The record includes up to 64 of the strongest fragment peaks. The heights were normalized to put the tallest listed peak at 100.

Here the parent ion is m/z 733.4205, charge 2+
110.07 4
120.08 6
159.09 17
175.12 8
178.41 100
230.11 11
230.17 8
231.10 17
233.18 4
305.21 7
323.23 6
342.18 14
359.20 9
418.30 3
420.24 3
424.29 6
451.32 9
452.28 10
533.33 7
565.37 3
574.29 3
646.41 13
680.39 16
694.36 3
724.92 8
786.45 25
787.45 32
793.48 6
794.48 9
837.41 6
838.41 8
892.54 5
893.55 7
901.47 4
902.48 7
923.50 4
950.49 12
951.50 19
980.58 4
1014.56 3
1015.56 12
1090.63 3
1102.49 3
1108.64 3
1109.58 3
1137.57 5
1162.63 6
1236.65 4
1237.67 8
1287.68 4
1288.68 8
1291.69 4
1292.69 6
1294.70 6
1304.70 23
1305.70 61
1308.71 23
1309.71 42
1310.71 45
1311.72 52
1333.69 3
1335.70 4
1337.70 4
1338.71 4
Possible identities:
1. (tmtpro)-FLDLVSQPSR: confident, 99%
Modified residues: a TMTpro tag on the N-terminus | Elemental formula: C60[13C]7H109N15[15N]2O19 | Calculated monoisotopic mass: 1464.8261 Da | Precursor error: +0.2 ppm | Backbone bonds with an ion: 7 of 9 | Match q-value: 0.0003 | Observed mass: 1464.826 Da | Peptide ends: one end was not made by the enzyme | Order not fixed by the main ion series: S6-Q7, P8-S9
Peak labels: y1 at 175.12; y3 at 359.20; y5 at 574.29; y7 at 786.45; y8 at 901.47; y9 at 1014.56; b1 at 452.28; b2 at 565.37; b3 at 680.39; b4 at 793.48; b5 at 892.54; y3-NH3 at 342.18; a1 at 424.29; immonium F at 120.08; intact tag at 305.21

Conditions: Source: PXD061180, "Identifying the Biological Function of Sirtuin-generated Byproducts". Origin (species): Homo sapiens. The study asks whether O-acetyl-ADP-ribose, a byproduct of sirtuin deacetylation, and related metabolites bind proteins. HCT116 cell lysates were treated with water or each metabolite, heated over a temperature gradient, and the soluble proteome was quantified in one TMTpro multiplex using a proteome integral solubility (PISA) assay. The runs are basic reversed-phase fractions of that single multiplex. Sample conditions: strain: HCT116; material: cell lysate; extract: soluble fraction after 48-58 °C heat gradient; multiplexed treatments: water control, O-acetyl-ADP-ribose, ADP-ribose, nicotinamide, NAD, AMP (1 mM each). Protease: trypsin. Fragmentation was carried out by HCD, with Orbitrap Fusion Lumos as the instrument.